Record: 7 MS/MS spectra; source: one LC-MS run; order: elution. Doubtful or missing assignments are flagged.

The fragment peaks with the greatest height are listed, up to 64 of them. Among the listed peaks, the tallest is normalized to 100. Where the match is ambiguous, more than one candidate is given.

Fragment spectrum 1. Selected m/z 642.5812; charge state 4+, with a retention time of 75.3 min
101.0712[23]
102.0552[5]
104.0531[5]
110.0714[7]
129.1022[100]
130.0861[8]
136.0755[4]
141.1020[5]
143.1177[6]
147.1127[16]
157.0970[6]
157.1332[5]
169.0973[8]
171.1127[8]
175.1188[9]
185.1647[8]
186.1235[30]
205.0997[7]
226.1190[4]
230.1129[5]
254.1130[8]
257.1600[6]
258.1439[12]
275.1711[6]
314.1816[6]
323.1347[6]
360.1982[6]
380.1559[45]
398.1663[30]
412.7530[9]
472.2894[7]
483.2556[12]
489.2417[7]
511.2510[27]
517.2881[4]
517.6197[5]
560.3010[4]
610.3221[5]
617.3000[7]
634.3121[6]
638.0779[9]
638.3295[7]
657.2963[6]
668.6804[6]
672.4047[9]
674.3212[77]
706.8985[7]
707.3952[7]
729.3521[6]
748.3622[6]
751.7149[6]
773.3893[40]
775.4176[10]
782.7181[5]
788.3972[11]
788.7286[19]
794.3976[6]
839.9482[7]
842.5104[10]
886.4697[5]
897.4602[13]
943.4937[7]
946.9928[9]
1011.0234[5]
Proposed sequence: GKQTMQVDEHARPQTTLEQLQK at M+1, probability 0.90
Monoisotopic mass: 2565.2969 Da
Peak annotations: 147.11 = y1 +K, 275.17 = y2 +Q, 706.90 = y12^2+, 775.42 = y13^2+ +H, 517.29 = y13^3+, 839.95 = y14^2+ +E, 560.30 = y14^3+, 897.46 = y15^2+ +D, 946.99 = y16^2+ +V, 1011.02 = y17^2+ +Q, 751.71 = y19^3+ +TM, 794.40 = y20^3+ +Q, 186.12 = b2 +GK, 314.18 = b3 +Q, 674.32 = b6 +TMQ, 773.39 = b7 +V, 129.10 = y1-H2O, 130.09 = y1-NH3, 257.16 = y2-H2O, 258.14 = y2-NH3, 169.10 = b2-NH3, 657.30 = b6-NH3, 638.08 = precursor-NH3^4+, 101.07 = immonium Q, 102.06 = immonium E, 104.05 = immonium M, 110.07 = immonium H, 517.62 = y13^3+ 13C, 638.33 = precursor-NH3^4+ 13C, 707.40 = y12^2+ 13C

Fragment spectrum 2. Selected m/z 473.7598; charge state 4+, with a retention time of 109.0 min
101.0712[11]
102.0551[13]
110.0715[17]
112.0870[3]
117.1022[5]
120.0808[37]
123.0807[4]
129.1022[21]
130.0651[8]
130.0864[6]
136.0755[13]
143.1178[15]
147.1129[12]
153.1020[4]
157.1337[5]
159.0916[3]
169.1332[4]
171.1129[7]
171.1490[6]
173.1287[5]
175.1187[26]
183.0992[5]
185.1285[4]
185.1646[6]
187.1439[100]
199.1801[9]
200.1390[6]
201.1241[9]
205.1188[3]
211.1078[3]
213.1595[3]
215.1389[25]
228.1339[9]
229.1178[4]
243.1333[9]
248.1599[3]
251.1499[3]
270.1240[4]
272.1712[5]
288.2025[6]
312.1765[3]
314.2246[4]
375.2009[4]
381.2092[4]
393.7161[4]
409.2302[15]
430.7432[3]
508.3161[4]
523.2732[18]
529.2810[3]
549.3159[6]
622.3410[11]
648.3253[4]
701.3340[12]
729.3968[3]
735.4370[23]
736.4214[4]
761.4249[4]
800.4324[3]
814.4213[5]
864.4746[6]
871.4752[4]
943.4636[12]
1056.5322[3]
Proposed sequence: TLGN(+0.98)GRPFAIELVNPHR, probability 0.98
Monoisotopic mass: 1891.0064 Da
Peak annotations: 175.12 = y1 +R, 312.18 = y2 +H, 409.23 = y3 +P, 205.12 = y3^2+, 523.27 = y4 +N, 622.34 = y5 +V, 864.47 = y7 +EL, 215.14 = b2 +TL, 187.14 = a2, 143.12 = LG-CO internal, 157.13 = AI-CO internal, 171.11 = LG internal, 185.13 = AI internal, 185.16 = LV-CO internal, 213.16 = LV internal, 243.13 = IE internal, 102.06 = immonium E, 110.07 = immonium H, 112.09 = immonium R-NH3, 120.08 = immonium F

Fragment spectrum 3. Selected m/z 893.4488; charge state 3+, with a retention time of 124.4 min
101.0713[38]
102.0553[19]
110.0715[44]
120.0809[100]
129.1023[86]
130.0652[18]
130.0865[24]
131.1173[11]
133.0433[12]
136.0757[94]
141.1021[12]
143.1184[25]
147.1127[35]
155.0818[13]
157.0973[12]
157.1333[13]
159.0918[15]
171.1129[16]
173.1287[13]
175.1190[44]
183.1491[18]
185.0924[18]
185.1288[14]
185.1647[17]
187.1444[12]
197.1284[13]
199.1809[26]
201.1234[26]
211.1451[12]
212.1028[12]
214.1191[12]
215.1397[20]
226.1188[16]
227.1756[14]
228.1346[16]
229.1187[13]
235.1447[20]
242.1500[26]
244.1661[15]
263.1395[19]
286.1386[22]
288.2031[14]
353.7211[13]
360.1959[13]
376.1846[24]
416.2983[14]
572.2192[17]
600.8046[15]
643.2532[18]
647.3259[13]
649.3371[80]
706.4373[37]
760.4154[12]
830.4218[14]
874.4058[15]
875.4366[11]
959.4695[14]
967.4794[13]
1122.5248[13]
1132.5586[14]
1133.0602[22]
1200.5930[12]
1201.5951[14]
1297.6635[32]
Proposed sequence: GDLQSTLLEGHGTAPPDLDLSAINDK at M+1, probability 0.85; alternatively something unlisted, probability 0.15
Monoisotopic mass: 2676.3243 Da
Peak annotations: 147.11 = y1 +K, 376.18 = y3 +ND, 647.33 = y6 +SAI, 760.42 = y7 +L, 875.44 = y8 +D, 1200.59 = y11 +PDL, 600.80 = y11^2+, 1297.66 = y12 +P, 649.34 = y12^2+, 1132.56 = y22^2+, 286.14 = b3 +GDL, 959.47 = b19^2+, 129.10 = y1-H2O, 130.09 = y1-NH3, 101.07 = immonium Q, 102.06 = immonium E, 110.07 = immonium H, 1133.06 = y22^2+ 13C, 1201.60 = y11 13C

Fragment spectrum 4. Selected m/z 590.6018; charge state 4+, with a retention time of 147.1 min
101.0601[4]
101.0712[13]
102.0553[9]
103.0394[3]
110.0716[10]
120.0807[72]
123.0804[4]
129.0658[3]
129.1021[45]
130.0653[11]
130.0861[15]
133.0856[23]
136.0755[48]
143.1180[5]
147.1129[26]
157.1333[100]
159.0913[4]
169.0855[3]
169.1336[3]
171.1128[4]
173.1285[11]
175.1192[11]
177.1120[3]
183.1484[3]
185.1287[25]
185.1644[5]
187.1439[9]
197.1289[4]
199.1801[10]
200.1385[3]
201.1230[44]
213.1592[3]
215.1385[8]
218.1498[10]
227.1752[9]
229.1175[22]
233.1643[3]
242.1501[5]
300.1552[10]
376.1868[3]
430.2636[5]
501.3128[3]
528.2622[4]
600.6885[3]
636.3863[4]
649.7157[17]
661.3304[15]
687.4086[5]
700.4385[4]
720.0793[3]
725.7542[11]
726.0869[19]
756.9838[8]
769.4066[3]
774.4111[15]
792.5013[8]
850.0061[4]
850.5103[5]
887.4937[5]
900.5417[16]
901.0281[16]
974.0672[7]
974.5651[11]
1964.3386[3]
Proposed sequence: AIDLFTDAIKLNPRLAILYAK, probability 0.99
Monoisotopic mass: 2358.3675 Da
Peak annotations: 147.11 = y1 +K, 218.15 = y2 +A, 636.39 = y11^2+, 700.44 = y12^2+ +K, 756.98 = y13^2+ +I, 792.50 = y14^2+ +A, 850.01 = y15^2+ +D, 900.54 = y16^2+ +T, 600.69 = y16^3+, 974.07 = y17^2+ +F, 649.72 = y17^3+, 687.41 = y18^3+ +L, 725.75 = y19^3+ +D, 185.13 = b2 +AI, 300.16 = b3 +D, 129.10 = y1-H2O, 130.09 = y1-NH3, 200.14 = y2-H2O, 201.12 = y2-NH3, 157.13 = a2, 199.18 = IL-CO internal, 227.18 = IL internal, 229.12 = ID internal, 376.19 = DLF internal, 120.08 = immonium F, 136.08 = immonium Y, 726.09 = y19^3+ 13C, 850.51 = y15^2+ 13C, 974.57 = y17^2+ 13C

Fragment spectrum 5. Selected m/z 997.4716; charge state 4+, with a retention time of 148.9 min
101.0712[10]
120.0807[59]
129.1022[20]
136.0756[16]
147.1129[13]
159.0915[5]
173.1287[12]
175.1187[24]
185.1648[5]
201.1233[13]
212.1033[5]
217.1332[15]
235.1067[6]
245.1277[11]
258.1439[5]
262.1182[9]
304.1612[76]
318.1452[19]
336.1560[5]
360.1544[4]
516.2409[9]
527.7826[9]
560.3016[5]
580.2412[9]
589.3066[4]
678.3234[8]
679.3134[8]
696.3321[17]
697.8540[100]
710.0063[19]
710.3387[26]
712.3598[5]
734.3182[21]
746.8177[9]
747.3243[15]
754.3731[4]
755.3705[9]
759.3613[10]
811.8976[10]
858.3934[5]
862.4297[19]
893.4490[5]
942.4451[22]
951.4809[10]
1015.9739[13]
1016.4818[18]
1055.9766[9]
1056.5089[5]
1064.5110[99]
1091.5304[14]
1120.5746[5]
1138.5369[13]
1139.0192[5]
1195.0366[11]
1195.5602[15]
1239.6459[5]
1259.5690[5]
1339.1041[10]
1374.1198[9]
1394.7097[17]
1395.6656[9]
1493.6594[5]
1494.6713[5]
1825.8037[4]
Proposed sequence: STFFNVLTNSQASAEN(+0.98)FPFC(+57.02)TIDPNESRVPVPDER, probability 0.70; alternatively STFFNVLTN(+0.98)SQASAENFPFC(+57.02)TIDPNESRVPVPDER, probability 0.05; alternatively STFFNVLTNSQASAENFPFC(+57.02)TIDPNESRVPVPDER at M+1, probability 0.05; alternatively something unlisted, probability 0.20
Peak annotations (top candidate): 175.12 = y1 +R, 304.16 = y2 +E, 516.24 = y4 +PD, 712.36 = y6 +PV, 527.78 = y9^2+ +SRV, 1394.71 = y12 +PNE, 697.85 = y12^2+, 755.37 = y13^2+ +D, 811.90 = y14^2+ +I, 862.43 = y15^2+ +T, 942.45 = y16^2+ +C(+57.02), 1015.97 = y17^2+ +F, 1064.51 = y18^2+ +P, 710.01 = y18^3+, 1195.56 = y20^2+ +N(+0.98)F, 1339.10 = y23^2+ +SAE, 336.16 = b3 +STF, 696.33 = b6 +FNV, 1055.98 = y18-NH3^2+, 318.15 = b3-H2O, 580.24 = b5-NH3, 678.32 = b6-H2O, 679.31 = b6-NH3, 893.45 = b8-NH3, 212.10 = PN internal, 217.13 = FP-CO internal, 245.13 = FP internal, 262.12 = FN internal, 360.15 = N(+0.98)FP internal, 734.32 = PFC(+57.02)TID internal, 101.07 = immonium Q, 120.08 = immonium F, 710.34 = y18^3+ 13C, 1016.48 = y17^2+ 13C

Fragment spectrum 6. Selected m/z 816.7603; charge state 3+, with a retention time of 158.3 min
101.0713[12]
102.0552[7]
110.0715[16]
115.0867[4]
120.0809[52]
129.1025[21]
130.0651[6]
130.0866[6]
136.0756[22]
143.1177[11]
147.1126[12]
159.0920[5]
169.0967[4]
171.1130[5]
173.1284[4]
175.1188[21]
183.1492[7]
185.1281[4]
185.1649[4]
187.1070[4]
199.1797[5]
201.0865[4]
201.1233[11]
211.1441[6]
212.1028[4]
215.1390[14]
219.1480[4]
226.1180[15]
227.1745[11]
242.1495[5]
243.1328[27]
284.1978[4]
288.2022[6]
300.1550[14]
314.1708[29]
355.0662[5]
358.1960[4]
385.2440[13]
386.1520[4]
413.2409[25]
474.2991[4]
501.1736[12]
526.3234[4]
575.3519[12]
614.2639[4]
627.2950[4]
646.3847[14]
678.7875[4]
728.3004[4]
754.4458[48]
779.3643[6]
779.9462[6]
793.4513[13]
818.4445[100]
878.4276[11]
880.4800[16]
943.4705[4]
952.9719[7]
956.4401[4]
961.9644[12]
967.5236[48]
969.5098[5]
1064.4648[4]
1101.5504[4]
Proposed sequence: IEAVLPQC(+57.02)DLNNLSSFATSVLR at M+1, probability 0.75; alternatively IEAVLPQC(+57.02)DLN(+0.98)NLSSFATSVLR, probability 0.05; alternatively something unlisted, probability 0.20
Peak annotations (top candidate): 175.12 = y1 +R, 288.20 = y2 +L, 474.30 = y4 +SV, 575.35 = y5 +T, 646.38 = y6 +A, 793.45 = y7 +F, 880.48 = y8 +S, 967.52 = y9 +S, 243.13 = b2 +IE, 314.17 = b3 +A, 413.24 = b4 +V, 526.32 = b5 +L, 952.97 = y17-NH3^2+, 215.14 = a2, 385.24 = a4, 284.20 = AVL internal, 300.16 = EAV internal, 501.17 = PQC(+57.02)D internal, 728.30 = PQC(+57.02)DLN internal, 101.07 = immonium Q, 102.06 = immonium E, 120.08 = immonium F

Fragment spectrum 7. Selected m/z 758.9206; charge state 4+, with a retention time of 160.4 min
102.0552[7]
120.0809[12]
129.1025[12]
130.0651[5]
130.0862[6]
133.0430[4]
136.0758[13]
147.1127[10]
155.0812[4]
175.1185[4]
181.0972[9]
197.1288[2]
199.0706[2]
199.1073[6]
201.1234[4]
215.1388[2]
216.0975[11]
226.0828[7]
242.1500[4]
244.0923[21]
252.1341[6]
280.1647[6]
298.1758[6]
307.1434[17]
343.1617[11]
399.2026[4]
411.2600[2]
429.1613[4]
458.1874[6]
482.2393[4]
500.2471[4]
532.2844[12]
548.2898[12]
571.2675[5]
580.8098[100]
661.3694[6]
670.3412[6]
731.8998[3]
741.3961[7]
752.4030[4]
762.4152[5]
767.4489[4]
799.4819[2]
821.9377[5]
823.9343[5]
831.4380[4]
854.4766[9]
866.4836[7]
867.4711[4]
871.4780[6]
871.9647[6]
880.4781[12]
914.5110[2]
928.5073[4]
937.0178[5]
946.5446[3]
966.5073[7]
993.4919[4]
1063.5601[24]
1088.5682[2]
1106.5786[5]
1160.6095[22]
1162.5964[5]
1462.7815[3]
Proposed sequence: NEVDLVVHSLKDLPTVLPPGFTIGAIC(+57.02)K, probability 0.99
Monoisotopic mass: 3031.6416 Da
Peak annotations: 147.11 = y1 +K, 307.14 = y2 +C(+57.02), 548.29 = y5 +GAI, 661.37 = y6 +I, 762.42 = y7 +T, 966.51 = y9 +GF, 1063.56 = y10 +P, 532.28 = y10^2+, 1160.61 = y11 +P, 580.81 = y11^2+, 244.09 = b2 +NE, 343.16 = b3 +V, 458.19 = b4 +D, 571.27 = b5 +L, 670.34 = b6 +V, 993.49 = b9 +VHS, 1106.58 = b10 +L, 1462.78 = b13 +KDL, 731.90 = b13^2+, 880.48 = b16^2+ +PTV, 937.02 = b17^2+ +L, 129.10 = y1-H2O, 130.09 = y1-NH3, 226.08 = b2-H2O, 1088.57 = b10-H2O, 821.94 = b15-H2O^2+, 871.48 = b16-H2O^2+, 871.96 = b16-NH3^2+, 928.51 = b17-NH3^2+, 216.10 = a2, 155.08 = PG internal, 181.10 = PT-H2O internal, 197.13 = TI-H2O internal, 199.11 = PT internal, 201.12 = SL internal, 215.14 = TI internal, 242.15 = IGA internal, 252.13 = PPG internal, 280.16 = PTV-H2O internal, 298.18 = PTV internal, 399.20 = PPGF internal, 411.26 = LPTV internal, 500.25 = PPGFT internal, 102.06 = immonium E, 120.08 = immonium F, 133.04 = immonium C(cam)

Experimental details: Taxon: Homo sapiens. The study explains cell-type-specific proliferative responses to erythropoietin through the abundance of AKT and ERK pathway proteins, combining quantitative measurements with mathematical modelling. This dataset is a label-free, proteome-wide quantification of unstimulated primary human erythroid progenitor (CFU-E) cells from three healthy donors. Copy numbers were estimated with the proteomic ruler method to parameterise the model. Sample conditions: strain: primary erythroid progenitor (CFU-E) cells; material: whole cell lysate; clinical group: healthy donor; treatment: unstimulated, growth factor deprived; method: label-free LC-MS/MS, Q Exactive. The peptides come from proteins digested with trypsin. The spectra were recorded with HCD fragmentation.